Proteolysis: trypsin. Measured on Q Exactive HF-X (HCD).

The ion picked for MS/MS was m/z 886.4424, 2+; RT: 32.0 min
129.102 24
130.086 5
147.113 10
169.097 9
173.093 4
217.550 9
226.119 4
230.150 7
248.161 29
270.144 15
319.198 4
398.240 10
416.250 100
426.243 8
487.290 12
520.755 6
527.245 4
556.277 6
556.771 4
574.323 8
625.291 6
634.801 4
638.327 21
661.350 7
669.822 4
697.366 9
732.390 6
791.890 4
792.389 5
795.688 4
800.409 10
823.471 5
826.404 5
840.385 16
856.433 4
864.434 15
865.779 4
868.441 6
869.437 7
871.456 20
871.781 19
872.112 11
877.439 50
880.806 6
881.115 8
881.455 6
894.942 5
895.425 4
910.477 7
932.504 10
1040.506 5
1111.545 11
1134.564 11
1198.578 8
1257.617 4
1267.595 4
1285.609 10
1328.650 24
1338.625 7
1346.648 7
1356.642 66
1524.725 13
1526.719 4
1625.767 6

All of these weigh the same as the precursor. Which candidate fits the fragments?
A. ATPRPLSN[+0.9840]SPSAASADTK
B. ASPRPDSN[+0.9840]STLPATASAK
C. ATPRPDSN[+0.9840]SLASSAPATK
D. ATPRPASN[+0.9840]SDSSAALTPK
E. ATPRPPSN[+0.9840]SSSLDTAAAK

C, i.e. ATPRPDSN[+0.9840]SLASSAPATK. b and y ions with a match: 10 for A, 2 for B, 27 for C, 8 for D and 8 for E.

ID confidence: 0.98
Matched peaks: 129.102 -> y1-H2O; 130.086 -> y1-NH3; 147.113 -> y1; 169.097 -> AP internal; 173.093 -> b2; 230.150 -> y2-H2O; 248.161 -> y2; 270.144 -> b3; 319.198 -> y3; 398.240 -> y4-H2O; 416.250 -> y4; 426.243 -> b4; 487.290 -> y5; 520.755 -> b10^2; 556.277 -> b11^2; 574.323 -> y6; 625.291 -> y13^2; 634.801 -> b13-NH3^2; 638.327 -> b6; 661.350 -> y7; 669.822 -> b14-H2O^2; 732.390 -> y8; 791.890 -> y16-NH3^2; 792.389 -> y16-NH3^2 isotope; 800.409 -> y16^2; 840.385 -> b8; 877.439 -> parent-H2O^2; 932.504 -> y10; 1040.506 -> b10; 1111.545 -> b11; 1134.564 -> y12; 1198.578 -> b12; 1257.617 -> a13; 1267.595 -> b13-H2O; 1285.609 -> b13; 1328.650 -> y14-H2O; 1338.625 -> b14-H2O; 1346.648 -> y14; 1356.642 -> b14; 1524.725 -> b16; 1625.767 -> b17